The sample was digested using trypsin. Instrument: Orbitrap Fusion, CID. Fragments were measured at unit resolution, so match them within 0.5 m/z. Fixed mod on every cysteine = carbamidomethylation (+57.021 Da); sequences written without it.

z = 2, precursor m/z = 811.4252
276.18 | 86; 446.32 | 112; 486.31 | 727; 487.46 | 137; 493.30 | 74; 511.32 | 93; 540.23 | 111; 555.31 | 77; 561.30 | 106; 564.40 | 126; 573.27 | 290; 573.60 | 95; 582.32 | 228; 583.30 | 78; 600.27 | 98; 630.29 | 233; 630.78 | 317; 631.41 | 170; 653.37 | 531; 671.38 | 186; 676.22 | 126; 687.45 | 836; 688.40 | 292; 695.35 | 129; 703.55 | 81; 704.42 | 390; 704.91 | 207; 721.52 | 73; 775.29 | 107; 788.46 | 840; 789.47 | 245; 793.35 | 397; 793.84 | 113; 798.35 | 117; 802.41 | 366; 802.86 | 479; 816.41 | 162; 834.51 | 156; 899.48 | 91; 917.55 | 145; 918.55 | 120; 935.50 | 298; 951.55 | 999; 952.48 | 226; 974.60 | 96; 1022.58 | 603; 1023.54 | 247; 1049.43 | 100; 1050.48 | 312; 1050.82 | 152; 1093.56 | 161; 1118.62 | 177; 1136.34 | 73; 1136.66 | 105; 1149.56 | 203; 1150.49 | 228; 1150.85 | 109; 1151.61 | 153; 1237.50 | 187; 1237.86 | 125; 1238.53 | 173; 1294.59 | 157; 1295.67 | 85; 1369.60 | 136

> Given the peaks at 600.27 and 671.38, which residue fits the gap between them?
Gap of 71.11 observed, consistent with residue mass 71.04 for alanine (A).

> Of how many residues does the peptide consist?
17 residues in total.

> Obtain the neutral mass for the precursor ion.
By the relation M = (m/z − 1.00728) × 2, M is 1620.836 Da.

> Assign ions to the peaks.
276.18 -> y2 +TR | 486.31 -> y4 +PI | 573.27 -> y5 +S | 630.29 -> y6 +G | 687.45 -> y7 +G | 788.46 -> y8 +T | 951.55 -> y9 +Y | 1022.58 -> y10 +A | 1093.56 -> y11 +A | 1150.49 -> y12 +G | 1237.50 -> y13 +S | 1294.59 -> y14 +G | 704.42 -> y15++ +L | 600.27 -> b7 | 671.38 -> b8 +A | 834.51 -> b9 +Y | 935.50 -> b10 +T | 1049.43 -> b12 +GG | 1136.66 -> b13 +S | 555.31 -> y5-H2O | 511.32 -> b6-H2O | 582.32 -> b7-H2O | 653.37 -> b8-H2O | 816.41 -> b9-H2O | 917.55 -> b10-H2O | 974.60 -> b11-H2O | 1118.62 -> b13-H2O | 802.86 -> p-H2O++ | 487.46 -> y4 M+1 | 583.30 -> b7-H2O M+1 | 688.40 -> y7 M+1 | 789.47 -> y8 M+1 | 952.48 -> y9 M+1 | 1023.54 -> y10 M+1 | 1295.67 -> y14 M+1

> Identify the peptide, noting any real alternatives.
LTLGSGAAYTGGSPITR (confidence 0.99)

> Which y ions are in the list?
y2, y4, y5, y6, y7, y8, y9, y10, y11, y12, y13, y14 and y15.